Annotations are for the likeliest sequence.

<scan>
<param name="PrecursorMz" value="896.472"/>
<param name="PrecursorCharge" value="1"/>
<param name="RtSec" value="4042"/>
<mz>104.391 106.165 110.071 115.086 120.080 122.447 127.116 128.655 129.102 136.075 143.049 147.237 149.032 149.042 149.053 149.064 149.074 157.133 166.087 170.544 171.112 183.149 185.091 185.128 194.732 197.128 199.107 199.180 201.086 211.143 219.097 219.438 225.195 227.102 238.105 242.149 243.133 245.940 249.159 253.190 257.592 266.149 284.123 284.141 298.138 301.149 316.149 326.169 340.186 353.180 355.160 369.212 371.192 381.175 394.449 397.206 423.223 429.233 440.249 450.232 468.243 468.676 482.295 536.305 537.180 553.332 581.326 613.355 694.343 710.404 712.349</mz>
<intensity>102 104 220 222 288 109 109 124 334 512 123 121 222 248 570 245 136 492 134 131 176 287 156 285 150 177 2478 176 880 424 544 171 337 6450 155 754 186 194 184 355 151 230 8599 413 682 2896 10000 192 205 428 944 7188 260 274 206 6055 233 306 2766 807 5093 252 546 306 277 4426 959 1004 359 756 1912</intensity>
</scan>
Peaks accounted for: y_2 = 219.097, y_3 = 316.149, y_4 = 429.233, y_6 = 613.355, b_2 = 227.102, b_3 = 284.123, b_4 = 355.160, b_5 = 468.243, b_6 = 581.326, y_2-H2O = 201.086, y_3-H2O = 298.138, b_5-H2O = 450.232, a_2 = 199.107, a_5 = 440.249, a_6 = 553.332, AI-CO internal = 157.133, LP-CO internal = 183.149, AI internal = 185.128, LP internal = 211.143, GAI internal = 242.149
Suggested sequence: EPGAILPAE (0.90); or ALPEGLPEA (0.05)
The fragments do not clearly separate these candidates.
Backbone bonds with an ion: 6 of 8 | Precursor neutral mass: 895.465 Da

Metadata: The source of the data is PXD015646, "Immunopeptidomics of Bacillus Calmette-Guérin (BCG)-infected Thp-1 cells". Experimental condition: organism: Homo sapiens infected with Mycobacterium bovis BCG; strain: THP-1; material: macrophage-like cells (PMA-differentiated); treatment: infection with BCG-GFP; extract: HLA class I-bound peptides (W6/32 immunoprecipitation); fraction: pooled odd HPLC fractions. Note that the peptides were measured with no protease digestion. The experiment used Orbitrap Fusion Lumos as its mass spectrometer.